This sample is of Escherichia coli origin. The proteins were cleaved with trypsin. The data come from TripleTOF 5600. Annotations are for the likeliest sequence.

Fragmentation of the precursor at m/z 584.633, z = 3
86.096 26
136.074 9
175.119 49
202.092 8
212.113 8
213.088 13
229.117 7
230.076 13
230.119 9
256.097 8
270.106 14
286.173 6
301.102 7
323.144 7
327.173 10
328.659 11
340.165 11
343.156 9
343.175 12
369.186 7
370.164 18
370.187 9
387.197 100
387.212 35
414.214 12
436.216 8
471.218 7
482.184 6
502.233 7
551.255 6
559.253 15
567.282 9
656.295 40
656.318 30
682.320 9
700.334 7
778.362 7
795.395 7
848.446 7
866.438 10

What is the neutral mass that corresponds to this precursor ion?
1750.877 Da = 3 × (m/z − 1.00728).

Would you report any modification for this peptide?
No, none to report.

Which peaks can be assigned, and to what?
y1 +R 175.119
y3 +PD 387.197
y4 +D 502.233
y5 +G 559.253
y6 +P 656.295
y6^2+ 328.659
b2 +ND 230.076
b3 +L 343.156
b4 +Q 471.218
b7 +GAT 700.334
y3-H2O 369.186
b7-H2O 682.320
b8-H2O 795.395
b9-H2O 866.438
int. DP 213.088
int. DL 229.117
int. PGDPD 482.184
imm(L/I) 86.096

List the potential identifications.
* NDLQGATLAIVPGDPDR, 99%

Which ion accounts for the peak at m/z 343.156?
m/z 343.156: b3, the first 3 residues (NDL), charge 1+.

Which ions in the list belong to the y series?
y1, y3, y4, y5 and y6.

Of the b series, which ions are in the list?
b2, b3, b4 and b7.

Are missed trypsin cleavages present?
No, none.